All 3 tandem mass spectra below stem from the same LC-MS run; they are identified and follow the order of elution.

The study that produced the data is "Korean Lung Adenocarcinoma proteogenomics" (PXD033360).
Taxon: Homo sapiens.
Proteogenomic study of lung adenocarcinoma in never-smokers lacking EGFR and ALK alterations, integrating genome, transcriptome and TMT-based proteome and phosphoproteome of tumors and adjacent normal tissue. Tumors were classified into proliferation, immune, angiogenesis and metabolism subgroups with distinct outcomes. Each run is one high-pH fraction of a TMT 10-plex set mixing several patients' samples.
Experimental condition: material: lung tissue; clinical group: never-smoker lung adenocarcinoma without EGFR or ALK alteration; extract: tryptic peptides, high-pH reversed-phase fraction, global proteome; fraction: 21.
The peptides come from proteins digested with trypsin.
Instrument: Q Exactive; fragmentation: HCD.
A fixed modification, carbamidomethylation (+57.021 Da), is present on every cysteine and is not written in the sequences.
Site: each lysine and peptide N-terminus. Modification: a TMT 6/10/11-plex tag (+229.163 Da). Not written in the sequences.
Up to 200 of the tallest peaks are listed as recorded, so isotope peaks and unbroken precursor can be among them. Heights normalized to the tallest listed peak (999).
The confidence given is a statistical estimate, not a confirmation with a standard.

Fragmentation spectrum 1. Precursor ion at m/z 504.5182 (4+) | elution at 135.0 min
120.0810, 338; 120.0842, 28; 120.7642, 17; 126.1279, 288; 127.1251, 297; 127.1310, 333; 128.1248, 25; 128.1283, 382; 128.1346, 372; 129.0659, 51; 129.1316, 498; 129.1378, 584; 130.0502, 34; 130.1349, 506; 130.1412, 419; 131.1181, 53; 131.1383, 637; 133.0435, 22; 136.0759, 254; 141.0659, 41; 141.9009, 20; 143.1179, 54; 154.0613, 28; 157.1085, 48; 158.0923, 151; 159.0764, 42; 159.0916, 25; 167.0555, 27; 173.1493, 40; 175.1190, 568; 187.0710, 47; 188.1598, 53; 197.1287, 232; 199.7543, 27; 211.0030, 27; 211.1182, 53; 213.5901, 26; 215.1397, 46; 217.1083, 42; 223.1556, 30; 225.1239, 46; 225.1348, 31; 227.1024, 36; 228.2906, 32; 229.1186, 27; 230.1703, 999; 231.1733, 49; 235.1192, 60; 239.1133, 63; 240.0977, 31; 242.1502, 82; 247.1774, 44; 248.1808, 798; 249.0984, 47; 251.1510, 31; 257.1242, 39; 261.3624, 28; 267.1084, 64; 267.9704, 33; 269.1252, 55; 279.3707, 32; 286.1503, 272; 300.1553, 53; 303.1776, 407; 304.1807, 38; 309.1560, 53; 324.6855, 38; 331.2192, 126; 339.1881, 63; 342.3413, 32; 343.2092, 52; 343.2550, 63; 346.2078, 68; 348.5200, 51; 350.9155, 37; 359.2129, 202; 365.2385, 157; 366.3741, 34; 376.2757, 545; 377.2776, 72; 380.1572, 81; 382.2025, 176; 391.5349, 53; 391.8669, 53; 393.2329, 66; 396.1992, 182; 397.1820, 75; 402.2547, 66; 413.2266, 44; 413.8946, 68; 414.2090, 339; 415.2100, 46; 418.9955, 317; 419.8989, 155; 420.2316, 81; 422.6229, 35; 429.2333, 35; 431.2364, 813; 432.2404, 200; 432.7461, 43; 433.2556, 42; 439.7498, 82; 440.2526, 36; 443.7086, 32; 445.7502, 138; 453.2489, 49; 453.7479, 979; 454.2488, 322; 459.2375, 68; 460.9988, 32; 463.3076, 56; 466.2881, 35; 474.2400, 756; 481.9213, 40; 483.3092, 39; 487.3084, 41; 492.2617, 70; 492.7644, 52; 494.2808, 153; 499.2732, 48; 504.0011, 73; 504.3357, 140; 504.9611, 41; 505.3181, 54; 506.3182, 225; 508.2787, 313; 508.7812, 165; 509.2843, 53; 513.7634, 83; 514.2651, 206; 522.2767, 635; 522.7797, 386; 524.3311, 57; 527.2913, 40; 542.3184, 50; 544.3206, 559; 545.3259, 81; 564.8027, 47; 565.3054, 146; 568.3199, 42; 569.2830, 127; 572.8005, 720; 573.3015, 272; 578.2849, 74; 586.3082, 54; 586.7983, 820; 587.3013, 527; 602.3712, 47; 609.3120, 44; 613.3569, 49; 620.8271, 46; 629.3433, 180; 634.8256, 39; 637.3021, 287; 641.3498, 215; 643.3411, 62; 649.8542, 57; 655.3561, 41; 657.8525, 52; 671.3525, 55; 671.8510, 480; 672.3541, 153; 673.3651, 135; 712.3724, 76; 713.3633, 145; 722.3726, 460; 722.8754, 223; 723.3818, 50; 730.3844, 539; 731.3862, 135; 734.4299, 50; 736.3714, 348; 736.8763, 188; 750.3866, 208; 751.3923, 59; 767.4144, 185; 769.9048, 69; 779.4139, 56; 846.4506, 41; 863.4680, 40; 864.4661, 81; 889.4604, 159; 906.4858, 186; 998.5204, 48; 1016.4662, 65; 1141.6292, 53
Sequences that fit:
1. EDYLRHEIGELQQR, probability 0.99
PTMs: only the fixed ones; Formula: C84[13C]4H140N25[15N]O28
Annotated peaks:
ion	m/z
intact tag	230.1703
b5^2+	453.7479
b7^2+	586.7983
y3	431.2364
b2	474.2400
reporter ion	131.1383
b6^2+	522.2767
reporter ion	129.1378
y1	175.1190
y4	544.3206
y6	730.3844
b7^2+ M+1	587.3013
reporter ion	130.1349
reporter ion	129.1316
b9^2+	671.8510
reporter ion	130.1412
y2	303.1776
b6^2+ M+1	522.7797
reporter ion	128.1283
reporter ion	128.1346
b10^2+	736.3714
y3-NH3	414.2090
reporter ion	127.1310
b5^2+ M+1	454.2488
reporter ion	127.1251
reporter ion	126.1279
b3	637.3021
y2-NH3	286.1503
immonium Y	136.0759
b4	750.3866
b1	359.2129
y3 M+1	432.2404
b10^2+ M+1	736.8763
b5	906.4858
b5-NH3	889.4604
parent^3+	672.3541
y1-NH3	158.0923
y6-NH3	713.3633
y6 M+1	731.3862
a1	331.2192
b6-NH3^2+	513.7634
internal-LQ	242.1502
y4 M+1	545.3259
y6-H2O	712.3724
b7-NH3^2+	578.2849
internal-HE	267.1084
internal-HE-CO	239.1133
b8^2+	643.3411
b4 M+1	751.3923
b7^3+ M+1	391.8669
b7^3+	391.5349
internal-EIG	300.1553
b6^3+	348.5200
intact tag M+1	231.1733
y1-H2O	157.1085
internal-GE	187.0710
internal-HE-H2O	249.0984
y3-NH3 M+1	415.2100
a3	609.3120
y3-H2O	413.2266
internal-GE-CO	159.0764
internal-YLR	433.2556
y5-H2O	655.3561
y4-NH3	527.2913
b8-NH3^2+	634.8256
internal-QQ	257.1242
y2 M+1	304.1807
b8^3+	429.2333
reporter ion	128.1248

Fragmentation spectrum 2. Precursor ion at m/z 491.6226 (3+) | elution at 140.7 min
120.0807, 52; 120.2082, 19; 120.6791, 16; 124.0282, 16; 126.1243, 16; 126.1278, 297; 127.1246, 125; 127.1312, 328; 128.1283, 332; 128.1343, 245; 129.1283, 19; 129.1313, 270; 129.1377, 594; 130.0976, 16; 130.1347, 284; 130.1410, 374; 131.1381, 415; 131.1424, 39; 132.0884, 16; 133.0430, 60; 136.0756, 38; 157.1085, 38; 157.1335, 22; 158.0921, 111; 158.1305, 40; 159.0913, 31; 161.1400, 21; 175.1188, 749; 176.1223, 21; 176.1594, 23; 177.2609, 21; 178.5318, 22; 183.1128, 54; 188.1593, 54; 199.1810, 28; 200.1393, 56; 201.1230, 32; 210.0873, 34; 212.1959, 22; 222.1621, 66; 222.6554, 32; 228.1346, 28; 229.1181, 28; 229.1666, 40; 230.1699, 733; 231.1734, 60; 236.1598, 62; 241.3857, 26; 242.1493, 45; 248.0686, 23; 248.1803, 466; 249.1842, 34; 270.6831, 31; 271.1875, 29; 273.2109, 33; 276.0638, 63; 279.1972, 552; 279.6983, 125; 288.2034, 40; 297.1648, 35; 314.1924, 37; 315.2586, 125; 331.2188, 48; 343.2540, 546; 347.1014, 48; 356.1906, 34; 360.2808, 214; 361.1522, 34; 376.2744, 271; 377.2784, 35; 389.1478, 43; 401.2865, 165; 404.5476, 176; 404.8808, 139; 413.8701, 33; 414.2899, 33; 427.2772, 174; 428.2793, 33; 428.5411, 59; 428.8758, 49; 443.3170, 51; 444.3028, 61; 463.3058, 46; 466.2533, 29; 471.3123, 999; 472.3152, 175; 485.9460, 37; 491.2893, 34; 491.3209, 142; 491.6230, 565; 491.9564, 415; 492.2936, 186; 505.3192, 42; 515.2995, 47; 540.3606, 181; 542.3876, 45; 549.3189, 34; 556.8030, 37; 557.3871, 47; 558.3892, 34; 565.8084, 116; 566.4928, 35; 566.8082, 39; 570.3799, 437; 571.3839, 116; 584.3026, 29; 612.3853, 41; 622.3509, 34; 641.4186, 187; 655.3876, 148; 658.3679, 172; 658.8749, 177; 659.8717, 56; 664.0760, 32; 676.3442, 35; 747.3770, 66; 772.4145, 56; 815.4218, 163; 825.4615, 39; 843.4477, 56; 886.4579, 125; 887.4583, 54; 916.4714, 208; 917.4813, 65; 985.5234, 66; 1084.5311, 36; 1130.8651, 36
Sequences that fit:
1. LQVACDLLRR, probability 0.99
PTMs: only the fixed ones; Formula: C60[13C]4H114N19[15N]O17S
Annotated peaks:
ion	m/z
b2	471.3123
y1	175.1188
intact tag	230.1699
reporter ion	129.1377
parent^3+	491.6230
y4^2+	279.1972
b1	343.2540
b3	570.3799
reporter ion	131.1381
parent^3+ M+1	491.9564
reporter ion	130.1410
reporter ion	128.1283
reporter ion	127.1312
reporter ion	126.1278
reporter ion	130.1347
reporter ion	129.1313
reporter ion	128.1343
b6	916.4714
b4	641.4186
parent^3+ M+2	492.2936
y4-NH3	540.3606
b2 M+1	472.3152
y3-NH3	427.2772
y6-NH3	815.4218
y5-NH3	655.3876
a1	315.2586
reporter ion	127.1246
y4^2+ M+1	279.6983
y7-NH3	886.4579
b3 M+1	571.3839
y9^2+	565.8084
y1-NH3	158.0921
y8-NH3	985.5234
b6 M+1	917.4813
internal-CD	276.0638
y3	444.3028
intact tag M+1	231.1734
immonium C(cam)	133.0430
internal-QV-CO	200.1393
y7-NH3 M+1	887.4583
a2	443.3170
y2	331.2188
internal-ACD	347.1014
y4	557.3871
a3	542.3876
internal-CDL	389.1478
reporter ion	131.1424
y1-H2O	157.1085
parent-NH3^3+	485.9460
y2-NH3	314.1924
y9-H2O^2+	556.8030
y4 M+1	558.3892
y3-NH3 M+1	428.2793
internal-DL-CO	201.1230
y3^2+	222.6554
y4-NH3^2+	270.6831
internal-QV	228.1346
internal-DL	229.1181
internal-CD-CO	248.0686
y1 M+1	176.1223
reporter ion	129.1283
reporter ion	126.1243

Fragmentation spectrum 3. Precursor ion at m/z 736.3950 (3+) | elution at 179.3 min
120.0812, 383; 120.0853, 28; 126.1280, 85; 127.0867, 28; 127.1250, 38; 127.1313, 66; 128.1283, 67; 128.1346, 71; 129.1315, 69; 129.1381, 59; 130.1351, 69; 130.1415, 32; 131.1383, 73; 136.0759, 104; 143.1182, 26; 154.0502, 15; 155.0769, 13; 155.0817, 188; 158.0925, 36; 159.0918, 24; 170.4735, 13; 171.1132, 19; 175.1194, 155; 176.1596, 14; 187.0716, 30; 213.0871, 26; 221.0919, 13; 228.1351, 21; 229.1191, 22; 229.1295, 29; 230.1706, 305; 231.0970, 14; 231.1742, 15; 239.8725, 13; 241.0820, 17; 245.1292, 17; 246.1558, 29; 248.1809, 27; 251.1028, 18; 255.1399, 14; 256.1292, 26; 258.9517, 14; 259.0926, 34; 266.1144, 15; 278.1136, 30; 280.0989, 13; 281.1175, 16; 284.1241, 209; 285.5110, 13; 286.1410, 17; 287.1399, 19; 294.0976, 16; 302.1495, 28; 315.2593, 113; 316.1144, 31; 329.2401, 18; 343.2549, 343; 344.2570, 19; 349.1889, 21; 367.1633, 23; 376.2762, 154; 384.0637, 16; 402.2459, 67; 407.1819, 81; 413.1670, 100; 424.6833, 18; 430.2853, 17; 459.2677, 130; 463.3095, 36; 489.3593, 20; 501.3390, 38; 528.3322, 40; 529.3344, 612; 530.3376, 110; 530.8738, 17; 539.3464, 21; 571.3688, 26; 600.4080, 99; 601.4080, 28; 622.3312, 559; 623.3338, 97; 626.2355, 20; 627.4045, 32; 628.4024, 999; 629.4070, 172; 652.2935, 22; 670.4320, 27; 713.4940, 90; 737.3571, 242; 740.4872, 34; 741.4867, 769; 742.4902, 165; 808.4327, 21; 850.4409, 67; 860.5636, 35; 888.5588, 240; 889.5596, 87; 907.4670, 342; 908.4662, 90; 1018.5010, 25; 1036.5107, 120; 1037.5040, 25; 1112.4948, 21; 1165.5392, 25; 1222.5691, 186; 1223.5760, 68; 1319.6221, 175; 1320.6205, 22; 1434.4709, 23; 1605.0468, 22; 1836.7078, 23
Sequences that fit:
1. LWVIFPGEEGLDYGGVAR, probability 0.99
PTMs: only the fixed ones; Formula: C101[13C]4H156N23[15N]O28
Annotated peaks:
ion	m/z
b3	628.4024
b4	741.4867
b2	529.3344
y6	622.3312
immonium F	120.0812
b1	343.2549
y9	907.4670
intact tag	230.1706
b5	888.5588
internal-PGE	284.1241
internal-PG	155.0817
y12	1222.5691
y13	1319.6221
b3 M+1	629.4070
b4 M+1	742.4902
y1	175.1194
y5	459.2677
y10	1036.5107
a1	315.2593
b2 M+1	530.3376
immonium Y	136.0759
internal-PGEE	413.1670
a3	600.4080
y6 M+1	623.3338
a4	713.4940
y9 M+1	908.4662
b5 M+1	889.5596
reporter ion	126.1280
reporter ion	131.1383
reporter ion	128.1346
reporter ion	129.1315
reporter ion	130.1351
y12 M+1	1223.5760
y4	402.2459
y8	850.4409
reporter ion	128.1283
reporter ion	127.1313
reporter ion	129.1381
a2	501.3390
reporter ion	127.1250
y1-NH3	158.0925
a5	860.5636
internal-EE	259.0926
reporter ion	130.1415
internal-GEE	316.1144
internal-YGG	278.1136
internal-GE	187.0716
y2	246.1558
y2-NH3	229.1295
a3 M+1	601.4080
internal-PG-CO	127.0867
internal-FPG	302.1495
internal-GL-CO	143.1182
y11	1165.5392
y10-H2O	1018.5010
immonium W	159.0918
internal-LD	229.1191
y13 M+1	1320.6205
internal-GVA	228.1351
internal-GL	171.1132
b1 M+1	344.2570
internal-EE-H2O	241.0820
internal-FP	245.1292
internal-GLD	286.1410
intact tag M+1	231.1742
internal-PGE-H2O	266.1144
internal-EE-CO	231.0970
internal-YG	221.0919